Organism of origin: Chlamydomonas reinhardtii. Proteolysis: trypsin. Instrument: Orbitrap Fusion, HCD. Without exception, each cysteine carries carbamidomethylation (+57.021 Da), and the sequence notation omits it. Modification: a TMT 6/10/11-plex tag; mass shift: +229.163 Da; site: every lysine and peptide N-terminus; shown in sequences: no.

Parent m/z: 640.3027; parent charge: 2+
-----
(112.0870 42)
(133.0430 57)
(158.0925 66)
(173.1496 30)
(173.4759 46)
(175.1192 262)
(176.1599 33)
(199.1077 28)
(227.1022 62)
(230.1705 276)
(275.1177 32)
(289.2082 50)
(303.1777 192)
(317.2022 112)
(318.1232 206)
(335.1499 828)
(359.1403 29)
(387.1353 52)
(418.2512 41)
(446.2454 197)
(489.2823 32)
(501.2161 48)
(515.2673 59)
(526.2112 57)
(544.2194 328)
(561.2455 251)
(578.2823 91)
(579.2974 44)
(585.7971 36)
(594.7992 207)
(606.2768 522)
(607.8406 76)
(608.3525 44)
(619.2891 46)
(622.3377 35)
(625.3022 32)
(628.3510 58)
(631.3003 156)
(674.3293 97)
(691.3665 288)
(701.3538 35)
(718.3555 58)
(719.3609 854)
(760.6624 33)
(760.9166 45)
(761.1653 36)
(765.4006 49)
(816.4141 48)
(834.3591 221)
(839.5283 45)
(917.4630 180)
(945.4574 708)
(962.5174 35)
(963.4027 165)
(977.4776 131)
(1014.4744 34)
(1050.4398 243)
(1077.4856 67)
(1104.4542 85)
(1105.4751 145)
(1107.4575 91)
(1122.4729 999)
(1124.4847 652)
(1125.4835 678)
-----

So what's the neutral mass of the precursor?
In daltons, 1278.591, from (m/z − 1.00728) × 2.

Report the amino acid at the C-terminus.
The residue is arginine (R).

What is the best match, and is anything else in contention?
SECLPECR
How sure: confident, 99%
Other contenders: nothing close

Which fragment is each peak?
719.3609 [b4], 335.1499 [y2], 945.4574 [b6], 606.2768 [b3], 544.2194 [y4-NH3], 691.3665 [a4], 230.1705 [intact tag], 175.1192 [y1], 561.2455 [y4], 834.3591 [y6], 318.1232 [y2-NH3], 446.2454 [b2], 917.4630 [a6], 963.4027 [y7], 631.3003 [precursor-H2O²⁺], 317.2022 [b1], 674.3293 [y5], 578.2823 [a3], 158.0925 [y1-NH3], 227.1022 [int PE], 133.0430 [imm. C(cam)], 387.1353 [int PEC], 289.2082 [a1], 816.4141 [b5], 112.0870 [imm. R-NH3], 418.2512 [a2], 701.3538 [b4-H2O], 199.1077 [int PE-CO]

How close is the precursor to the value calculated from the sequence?
Compared with the calculated m/z (640.3023), the error amounts to +0.7 ppm.